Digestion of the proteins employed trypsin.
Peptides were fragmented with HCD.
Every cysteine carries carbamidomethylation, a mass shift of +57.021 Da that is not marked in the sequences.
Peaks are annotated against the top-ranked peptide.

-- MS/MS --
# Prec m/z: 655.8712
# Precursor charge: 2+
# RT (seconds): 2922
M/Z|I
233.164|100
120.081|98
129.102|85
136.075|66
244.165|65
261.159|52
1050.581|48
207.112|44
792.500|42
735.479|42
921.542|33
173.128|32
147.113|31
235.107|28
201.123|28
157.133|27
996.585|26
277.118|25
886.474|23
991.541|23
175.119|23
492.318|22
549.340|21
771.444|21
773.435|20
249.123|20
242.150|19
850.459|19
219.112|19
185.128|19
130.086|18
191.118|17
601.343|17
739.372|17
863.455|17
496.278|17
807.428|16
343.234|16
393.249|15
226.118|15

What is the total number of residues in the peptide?
Peptide length = 12 residues.

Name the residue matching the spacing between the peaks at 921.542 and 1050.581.
Subtraction gives 129.039, which matches the residue mass of glutamate (E) (129.043).

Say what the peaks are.
147.113 -> y1; 244.165 -> y2; 343.234 -> y3; 735.479 -> y7; 792.500 -> y8; 921.542 -> y9; 1050.581 -> y10; 261.159 -> b2; 129.102 -> y1-H2O; 130.086 -> y1-NH3; 233.164 -> a2; 249.123 -> int FE-CO; 277.118 -> int FE; 393.249 -> int PPVV; 492.318 -> int PPVVV; 120.081 -> Imm-F

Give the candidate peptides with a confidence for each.
- IFEEGPPVVVPK (confidence 99%)

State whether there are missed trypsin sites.
There are none.

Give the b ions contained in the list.
b2.